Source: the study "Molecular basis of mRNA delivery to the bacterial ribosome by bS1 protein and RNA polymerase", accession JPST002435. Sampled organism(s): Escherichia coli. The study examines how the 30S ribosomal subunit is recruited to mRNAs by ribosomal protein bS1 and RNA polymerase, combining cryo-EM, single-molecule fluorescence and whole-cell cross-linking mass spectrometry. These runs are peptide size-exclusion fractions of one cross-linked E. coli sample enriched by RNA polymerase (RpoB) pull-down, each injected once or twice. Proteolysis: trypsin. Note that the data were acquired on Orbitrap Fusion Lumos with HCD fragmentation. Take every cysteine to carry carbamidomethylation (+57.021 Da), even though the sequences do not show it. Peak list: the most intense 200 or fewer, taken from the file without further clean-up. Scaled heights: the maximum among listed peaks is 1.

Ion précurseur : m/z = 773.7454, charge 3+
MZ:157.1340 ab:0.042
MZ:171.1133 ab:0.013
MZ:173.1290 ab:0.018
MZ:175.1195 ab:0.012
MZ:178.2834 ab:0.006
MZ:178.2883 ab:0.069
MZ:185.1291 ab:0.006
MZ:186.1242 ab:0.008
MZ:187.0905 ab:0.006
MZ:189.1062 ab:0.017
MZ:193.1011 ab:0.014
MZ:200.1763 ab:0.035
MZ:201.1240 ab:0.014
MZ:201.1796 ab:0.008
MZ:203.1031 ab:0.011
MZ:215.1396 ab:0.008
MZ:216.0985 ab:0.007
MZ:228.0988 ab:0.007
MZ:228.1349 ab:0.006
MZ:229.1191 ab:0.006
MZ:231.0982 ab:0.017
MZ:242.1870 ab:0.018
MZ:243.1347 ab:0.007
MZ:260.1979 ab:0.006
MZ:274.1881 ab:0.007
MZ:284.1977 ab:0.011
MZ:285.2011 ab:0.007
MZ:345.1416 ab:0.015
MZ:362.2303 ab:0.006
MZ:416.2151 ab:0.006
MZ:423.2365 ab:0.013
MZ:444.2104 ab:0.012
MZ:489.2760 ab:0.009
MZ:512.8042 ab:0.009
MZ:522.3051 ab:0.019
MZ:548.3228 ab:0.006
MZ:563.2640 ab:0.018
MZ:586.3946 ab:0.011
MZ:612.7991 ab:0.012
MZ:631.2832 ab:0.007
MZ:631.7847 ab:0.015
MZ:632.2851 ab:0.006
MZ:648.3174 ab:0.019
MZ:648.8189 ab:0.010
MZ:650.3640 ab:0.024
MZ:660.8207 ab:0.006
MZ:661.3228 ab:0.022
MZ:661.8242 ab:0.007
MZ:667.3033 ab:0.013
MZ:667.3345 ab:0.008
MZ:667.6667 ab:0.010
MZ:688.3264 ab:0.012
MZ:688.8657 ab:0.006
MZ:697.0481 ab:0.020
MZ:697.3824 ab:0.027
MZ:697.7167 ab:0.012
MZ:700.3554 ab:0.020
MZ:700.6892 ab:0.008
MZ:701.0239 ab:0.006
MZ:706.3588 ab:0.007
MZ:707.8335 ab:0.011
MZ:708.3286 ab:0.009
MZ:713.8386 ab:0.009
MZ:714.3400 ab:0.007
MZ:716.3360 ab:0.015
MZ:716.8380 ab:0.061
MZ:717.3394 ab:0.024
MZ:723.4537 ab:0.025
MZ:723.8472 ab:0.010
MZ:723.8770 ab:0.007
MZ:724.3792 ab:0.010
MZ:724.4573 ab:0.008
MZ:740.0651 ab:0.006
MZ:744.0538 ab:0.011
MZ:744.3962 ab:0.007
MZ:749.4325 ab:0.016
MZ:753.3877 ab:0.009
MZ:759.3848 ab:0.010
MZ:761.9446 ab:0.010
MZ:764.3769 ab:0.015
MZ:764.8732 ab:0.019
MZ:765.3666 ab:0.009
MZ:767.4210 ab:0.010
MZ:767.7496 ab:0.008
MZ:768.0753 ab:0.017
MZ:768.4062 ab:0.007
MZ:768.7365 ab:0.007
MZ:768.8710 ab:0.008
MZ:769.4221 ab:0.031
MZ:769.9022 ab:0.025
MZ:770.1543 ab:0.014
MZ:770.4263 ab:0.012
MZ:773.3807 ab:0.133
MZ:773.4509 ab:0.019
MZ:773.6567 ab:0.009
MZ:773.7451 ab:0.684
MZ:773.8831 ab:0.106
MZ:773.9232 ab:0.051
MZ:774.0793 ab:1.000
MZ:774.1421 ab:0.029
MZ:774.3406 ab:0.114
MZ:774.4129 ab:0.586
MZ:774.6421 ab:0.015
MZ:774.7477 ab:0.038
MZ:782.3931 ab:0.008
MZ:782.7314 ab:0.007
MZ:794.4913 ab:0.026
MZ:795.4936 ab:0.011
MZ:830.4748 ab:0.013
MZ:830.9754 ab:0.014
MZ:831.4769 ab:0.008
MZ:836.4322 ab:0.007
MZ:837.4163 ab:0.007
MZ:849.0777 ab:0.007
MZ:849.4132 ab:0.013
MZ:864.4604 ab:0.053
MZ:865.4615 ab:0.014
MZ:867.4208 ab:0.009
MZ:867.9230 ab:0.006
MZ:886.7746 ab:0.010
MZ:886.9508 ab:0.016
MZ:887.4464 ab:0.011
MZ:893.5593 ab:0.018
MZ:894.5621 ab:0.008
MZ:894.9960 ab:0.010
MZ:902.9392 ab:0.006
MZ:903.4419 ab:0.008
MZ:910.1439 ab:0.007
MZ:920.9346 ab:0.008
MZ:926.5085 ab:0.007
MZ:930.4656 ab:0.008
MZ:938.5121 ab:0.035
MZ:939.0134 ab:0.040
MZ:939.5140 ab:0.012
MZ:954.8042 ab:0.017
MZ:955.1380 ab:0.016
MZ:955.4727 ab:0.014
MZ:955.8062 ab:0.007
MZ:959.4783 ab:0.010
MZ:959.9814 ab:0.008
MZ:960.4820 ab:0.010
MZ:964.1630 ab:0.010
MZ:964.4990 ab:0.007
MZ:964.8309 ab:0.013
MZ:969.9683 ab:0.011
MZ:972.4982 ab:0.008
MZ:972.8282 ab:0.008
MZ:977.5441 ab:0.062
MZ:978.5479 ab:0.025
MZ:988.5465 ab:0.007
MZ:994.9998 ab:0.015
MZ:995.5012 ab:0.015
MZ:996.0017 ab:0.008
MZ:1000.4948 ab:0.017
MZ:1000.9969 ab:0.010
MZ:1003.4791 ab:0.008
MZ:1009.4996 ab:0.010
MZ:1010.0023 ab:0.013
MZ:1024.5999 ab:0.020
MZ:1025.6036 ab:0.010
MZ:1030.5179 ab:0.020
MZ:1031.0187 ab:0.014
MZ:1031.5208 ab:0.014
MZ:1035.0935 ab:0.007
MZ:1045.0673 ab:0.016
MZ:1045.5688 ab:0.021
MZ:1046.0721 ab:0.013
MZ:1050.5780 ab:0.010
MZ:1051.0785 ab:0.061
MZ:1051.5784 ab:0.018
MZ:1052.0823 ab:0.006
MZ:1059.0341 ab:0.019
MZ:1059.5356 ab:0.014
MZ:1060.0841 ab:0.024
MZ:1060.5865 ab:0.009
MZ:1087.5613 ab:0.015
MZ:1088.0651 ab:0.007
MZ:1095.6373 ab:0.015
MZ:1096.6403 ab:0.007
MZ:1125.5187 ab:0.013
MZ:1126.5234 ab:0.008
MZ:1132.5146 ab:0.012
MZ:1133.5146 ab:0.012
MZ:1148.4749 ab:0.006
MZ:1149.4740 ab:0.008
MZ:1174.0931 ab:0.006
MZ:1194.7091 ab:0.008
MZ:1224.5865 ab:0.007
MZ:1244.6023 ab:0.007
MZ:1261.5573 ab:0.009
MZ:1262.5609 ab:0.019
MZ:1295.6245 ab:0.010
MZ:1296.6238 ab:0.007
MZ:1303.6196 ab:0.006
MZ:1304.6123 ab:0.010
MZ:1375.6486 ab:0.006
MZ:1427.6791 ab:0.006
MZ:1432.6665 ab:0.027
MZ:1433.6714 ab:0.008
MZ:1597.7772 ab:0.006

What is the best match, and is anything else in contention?
- TENVSEHSLQVAMVAHALAAIK (prob. 99%)

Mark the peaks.
260.1979 y(2), 586.3946 y(6), 723.4537 y(7), 362.2303 y(7) 2+, 794.4913 y(8), 893.5593 y(9), 1024.5999 y(10), 512.8042 y(10) 2+, 1095.6373 y(11), 548.3228 y(11) 2+, 1194.7091 y(12), 761.9446 y(15) 2+, 830.4748 y(16) 2+, 894.9960 y(17) 2+, 938.5121 y(18) 2+, 1045.0673 y(20) 2+, 697.0481 y(20) 3+, 740.0651 y(21) 3+, 231.0982 b(2), 345.1416 b(3), 444.2104 b(4), 1125.5187 b(10), 563.2640 b(10) 2+, 1224.5865 b(11), 612.7991 b(11) 2+, 1295.6245 b(12), 648.3174 b(12) 2+, 713.8386 b(13) 2+, 867.4208 b(16) 2+, 902.9392 b(17) 2+, 959.4783 b(18) 2+, 994.9998 b(19) 2+, 1030.5179 b(20) 2+, 242.1870 y(2)-H2O, 203.1031 a(2), 416.2151 a(4), 768.0753 precursor-NH3 3+, 773.7451 precursor 3+, 648.8189 b(12) 2+ isotope, 697.3824 y(20) 3+ isotope, 697.7167 y(20) 3+ 2nd isotope, 714.3400 b(13) 2+ isotope, 768.4062 precursor-NH3 3+ isotope, 768.7365 precursor-NH3 3+ 2nd isotope, 774.0793 precursor 3+ isotope, 774.4129 precursor 3+ 2nd isotope, 774.7477 precursor 3+ 3rd isotope, 795.4936 y(8) isotope, 830.9754 y(16) 2+ isotope, 831.4769 y(16) 2+ 2nd isotope, 867.9230 b(16) 2+ isotope, 894.5621 y(9) isotope, 903.4419 b(17) 2+ isotope, 939.0134 y(18) 2+ isotope, 939.5140 y(18) 2+ 2nd isotope, 959.9814 b(18) 2+ isotope, 960.4820 b(18) 2+ 2nd isotope, 995.5012 b(19) 2+ isotope, 996.0017 b(19) 2+ 2nd isotope, 1025.6036 y(10) isotope, 1031.0187 b(20) 2+ isotope, 1031.5208 b(20) 2+ 2nd isotope, 1045.5688 y(20) 2+ isotope, 1046.0721 y(20) 2+ 2nd isotope, 1096.6403 y(11) isotope, 1126.5234 b(10) isotope, 1296.6238 b(12) isotope